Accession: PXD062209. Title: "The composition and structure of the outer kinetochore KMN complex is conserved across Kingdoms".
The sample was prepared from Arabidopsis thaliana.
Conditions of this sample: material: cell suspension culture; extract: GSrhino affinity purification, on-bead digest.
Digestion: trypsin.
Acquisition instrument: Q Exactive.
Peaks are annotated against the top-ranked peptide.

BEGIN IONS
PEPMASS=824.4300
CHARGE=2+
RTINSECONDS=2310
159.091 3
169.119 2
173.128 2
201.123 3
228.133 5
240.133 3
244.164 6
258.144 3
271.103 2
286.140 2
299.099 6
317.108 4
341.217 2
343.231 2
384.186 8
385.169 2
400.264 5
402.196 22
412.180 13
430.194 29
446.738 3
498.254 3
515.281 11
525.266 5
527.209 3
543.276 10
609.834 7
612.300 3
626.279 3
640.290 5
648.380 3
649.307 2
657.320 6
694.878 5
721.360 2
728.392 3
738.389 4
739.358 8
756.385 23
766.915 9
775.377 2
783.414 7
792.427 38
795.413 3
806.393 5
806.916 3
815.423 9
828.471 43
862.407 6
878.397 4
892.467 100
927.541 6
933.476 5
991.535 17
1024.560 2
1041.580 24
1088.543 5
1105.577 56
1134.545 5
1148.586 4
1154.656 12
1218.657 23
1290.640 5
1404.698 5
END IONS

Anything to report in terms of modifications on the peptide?
Yes, this peptide carries deamidation on N1 and oxidation on M10.

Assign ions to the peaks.
m/z 244.164: y2 +PK
m/z 400.264: y3 +R
m/z 648.380: y5 +TF
m/z 795.413: y6 +M(+15.99)
m/z 892.467: y7 +P
m/z 446.738: y7++
m/z 991.535: y8 +V
m/z 1105.577: y9 +N
m/z 1218.657: y10 +I
m/z 609.834: y10++
m/z 694.878: y12++ +GL
m/z 766.915: y14++ +GS
m/z 317.108: b4
m/z 430.194: b5 +L
m/z 543.276: b6 +I
m/z 657.320: b7 +N
m/z 756.385: b8 +V
m/z 1404.698: b13
m/z 828.471: y7-CH4SO
m/z 927.541: y8-CH4SO
m/z 1041.580: y9-CH4SO
m/z 1088.543: y9-NH3
m/z 1154.656: y10-CH4SO
m/z 299.099: b4-H2O
m/z 412.180: b5-H2O
m/z 525.266: b6-H2O
m/z 640.290: b7-NH3
m/z 739.358: b8-NH3
m/z 402.196: a5
m/z 515.281: a6
m/z 728.392: a8
m/z 792.427: p-CH4SO++
m/z 815.423: p-H2O++
m/z 228.133: internal IN
m/z 240.133: internal SGL-H2O
m/z 258.144: internal SGL
m/z 341.217: internal LIN
m/z 649.307: internal PM(+15.99)TFR

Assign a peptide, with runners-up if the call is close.
N(+0.98)GSGLINVPM(+15.99)TFRPK [very strong]

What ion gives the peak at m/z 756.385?
The peak at m/z 756.385 belongs to b8, i.e. the first 8 residues (NGSGLINV), charge 1+.

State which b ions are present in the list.
b4, b5, b6, b7, b8 and b13.

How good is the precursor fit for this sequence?
A theoretical m/z of 824.4298 puts the error at +0.3 ppm.